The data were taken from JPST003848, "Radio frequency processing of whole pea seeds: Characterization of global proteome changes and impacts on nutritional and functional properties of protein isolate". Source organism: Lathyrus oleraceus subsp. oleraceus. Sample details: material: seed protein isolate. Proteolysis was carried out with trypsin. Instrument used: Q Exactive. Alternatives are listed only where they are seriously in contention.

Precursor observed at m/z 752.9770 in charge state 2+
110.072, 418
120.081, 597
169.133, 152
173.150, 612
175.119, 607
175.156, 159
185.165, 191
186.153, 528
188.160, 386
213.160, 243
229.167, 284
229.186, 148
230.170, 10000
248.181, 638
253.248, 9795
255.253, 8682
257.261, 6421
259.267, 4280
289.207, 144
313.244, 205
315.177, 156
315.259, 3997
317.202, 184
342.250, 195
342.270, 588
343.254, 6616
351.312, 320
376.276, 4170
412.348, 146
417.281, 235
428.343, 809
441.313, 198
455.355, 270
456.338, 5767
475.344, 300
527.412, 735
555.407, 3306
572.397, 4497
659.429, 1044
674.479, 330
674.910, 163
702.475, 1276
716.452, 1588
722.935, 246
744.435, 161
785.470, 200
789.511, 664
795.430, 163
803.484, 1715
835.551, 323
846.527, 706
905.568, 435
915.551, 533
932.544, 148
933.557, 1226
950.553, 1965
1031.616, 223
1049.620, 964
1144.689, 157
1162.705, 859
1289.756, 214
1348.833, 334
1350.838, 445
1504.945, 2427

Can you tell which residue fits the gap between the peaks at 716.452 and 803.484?
The residue matching the gap of 87.032 is serine (S), residue mass 87.032.

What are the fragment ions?
376.276 = y1 | 475.344 = y2 | 572.397 = y3 | 659.429 = y4 | 716.452 = y5 | 803.484 = y6 | 950.553 = y7 | 1049.620 = y8 | 1162.705 = y9 | 343.254 = b1 | 456.338 = b2 | 555.407 = b3 | 702.475 = b4 | 789.511 = b5 | 846.527 = b6 | 933.557 = b7 | 785.470 = y6-H2O | 932.544 = y7-H2O | 1031.616 = y8-H2O | 1144.689 = y9-H2O | 915.551 = b7-H2O | 315.259 = a1 | 428.343 = a2 | 527.412 = a3 | 674.479 = a4 | 905.568 = a7 | 1504.945 = p | 185.165 = int IV-CO | 213.160 = int IV | 120.081 = Imm-F | 230.170 = cleaved tag

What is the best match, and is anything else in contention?
[+229.1629]-IIVFSGSPVK[+229.1629] 99%

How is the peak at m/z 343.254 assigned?
The ion b1 gives the peak at m/z 343.254; it corresponds to the first residue (I), charge 1+.

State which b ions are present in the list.
b1, b2, b3, b4, b5, b6 and b7.

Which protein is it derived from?
26S proteasome non-ATPase regulatory subunit 4 homolog (KIW84_043059, A0A9D5AU64, Pisum sativum), residues 110 to 119.